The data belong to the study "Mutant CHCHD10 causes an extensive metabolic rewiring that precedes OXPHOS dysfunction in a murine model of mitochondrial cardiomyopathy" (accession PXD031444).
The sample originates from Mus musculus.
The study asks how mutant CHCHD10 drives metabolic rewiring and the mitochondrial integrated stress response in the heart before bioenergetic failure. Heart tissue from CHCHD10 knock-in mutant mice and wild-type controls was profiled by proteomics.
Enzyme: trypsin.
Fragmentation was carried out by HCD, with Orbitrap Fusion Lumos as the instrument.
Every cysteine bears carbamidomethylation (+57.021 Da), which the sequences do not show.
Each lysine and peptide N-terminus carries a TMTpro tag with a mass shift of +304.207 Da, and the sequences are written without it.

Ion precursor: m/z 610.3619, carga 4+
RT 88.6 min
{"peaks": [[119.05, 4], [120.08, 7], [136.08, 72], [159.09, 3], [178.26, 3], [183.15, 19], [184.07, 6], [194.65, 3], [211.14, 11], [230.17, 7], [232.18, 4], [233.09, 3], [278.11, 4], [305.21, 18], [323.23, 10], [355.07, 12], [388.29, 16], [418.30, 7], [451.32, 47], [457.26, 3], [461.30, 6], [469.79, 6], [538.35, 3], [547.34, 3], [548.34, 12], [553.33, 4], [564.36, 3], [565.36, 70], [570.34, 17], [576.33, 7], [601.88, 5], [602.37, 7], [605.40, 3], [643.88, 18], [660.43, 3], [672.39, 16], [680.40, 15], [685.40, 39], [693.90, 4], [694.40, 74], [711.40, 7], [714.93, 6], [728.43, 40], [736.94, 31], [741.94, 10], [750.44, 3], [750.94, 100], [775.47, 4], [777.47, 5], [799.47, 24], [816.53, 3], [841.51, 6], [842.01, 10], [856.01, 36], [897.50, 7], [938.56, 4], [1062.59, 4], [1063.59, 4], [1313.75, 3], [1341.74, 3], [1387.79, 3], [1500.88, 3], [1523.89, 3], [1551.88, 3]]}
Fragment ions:
451.32	y1
565.36	y2
728.43	y3
841.51	y4
938.56	y5
469.79	y5++
418.30	b1
660.43	b3
816.53	b4
570.34	b7++
643.88	b8++
1387.79	b9
694.40	b9++
1500.88	b10
750.94	b10++
799.47	b11++
856.01	b12++
548.34	y2-NH3
711.40	y3-NH3
685.40	b9-H2O++
741.94	b10-H2O++
183.15	internal-LP-CO
211.14	internal-LP
278.11	internal-YN
120.08	imm. F
136.08	imm. Y
305.21	whole tag
Sequence: LLERPPEFTLPLYNK
ID confidence: confident
PTMs: only the fixed ones
Theoretical neutral mass: 2437.4230 Da
Mass error: -1.9 ppm
Cleavages seen: 11 of 14
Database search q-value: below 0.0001
From protein: Titin (Ttn, A2ASS6)
Position in protein: 33473-33487
Neutral mass: 2437.418 Da
Residues the ladder does not order: L2-E3, P5-E7